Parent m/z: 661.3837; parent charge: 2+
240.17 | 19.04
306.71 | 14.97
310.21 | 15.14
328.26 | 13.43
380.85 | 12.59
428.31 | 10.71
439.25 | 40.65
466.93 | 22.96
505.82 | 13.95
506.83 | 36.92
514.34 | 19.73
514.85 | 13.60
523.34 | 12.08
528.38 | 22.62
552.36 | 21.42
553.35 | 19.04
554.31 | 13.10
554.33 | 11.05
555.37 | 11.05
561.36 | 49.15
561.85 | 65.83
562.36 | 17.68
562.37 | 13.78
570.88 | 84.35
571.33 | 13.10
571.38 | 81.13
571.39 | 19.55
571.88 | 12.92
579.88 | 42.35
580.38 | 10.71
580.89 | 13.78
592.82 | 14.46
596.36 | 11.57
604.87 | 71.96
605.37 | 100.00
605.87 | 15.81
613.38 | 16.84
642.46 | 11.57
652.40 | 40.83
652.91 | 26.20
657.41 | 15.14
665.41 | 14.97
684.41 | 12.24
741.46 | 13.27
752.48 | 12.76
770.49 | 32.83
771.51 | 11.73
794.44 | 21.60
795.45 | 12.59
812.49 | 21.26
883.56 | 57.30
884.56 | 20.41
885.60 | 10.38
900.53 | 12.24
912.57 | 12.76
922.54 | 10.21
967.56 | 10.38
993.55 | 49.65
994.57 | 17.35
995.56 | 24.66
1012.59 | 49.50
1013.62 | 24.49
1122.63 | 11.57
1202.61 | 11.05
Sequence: ISKAKELIEKY 90%
Mods: none
Elemental formula: C61H104N14O18
Calculated monoisotopic mass: 1320.7653 Da
Bonds covered: 10 of 10
Protein: Acyl-CoA-binding domain-containing protein 7 (ACBD7, Q8N6N7)
Protein positions: 76-86
Protein's organism: Homo sapiens
Measured neutral mass: 1320.753 Da
Explained peaks:
m/z 570.88: b10^2
m/z 604.87: y10^2
m/z 883.56: b8
m/z 993.55: y8
m/z 1012.59: b9
m/z 561.36: y9^2
m/z 652.40: precursor-H2O^2
m/z 439.25: y3
m/z 506.83: b9^2
m/z 770.49: b7
m/z 995.56: b9-NH3
m/z 1013.62: b9 isotope
m/z 528.38: b5
m/z 794.44: y6
m/z 552.36: y4
m/z 884.56: b8 isotope
m/z 310.21: y2
m/z 657.41: b6
m/z 665.41: y5
m/z 752.48: b7-H2O
m/z 795.45: y6 isotope
m/z 771.51: b7 isotope
m/z 1122.63: b10-H2O
m/z 922.54: y7

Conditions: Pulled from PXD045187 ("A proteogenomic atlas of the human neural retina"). The sample analysed here came from Homo sapiens. Experimental condition: material: neural retina; clinical group: healthy (no visual impairment). Digestion enzyme: chymotrypsin. Acquired on timsTOF Pro 2. Fragment m/z values are accurate only to about 0.5.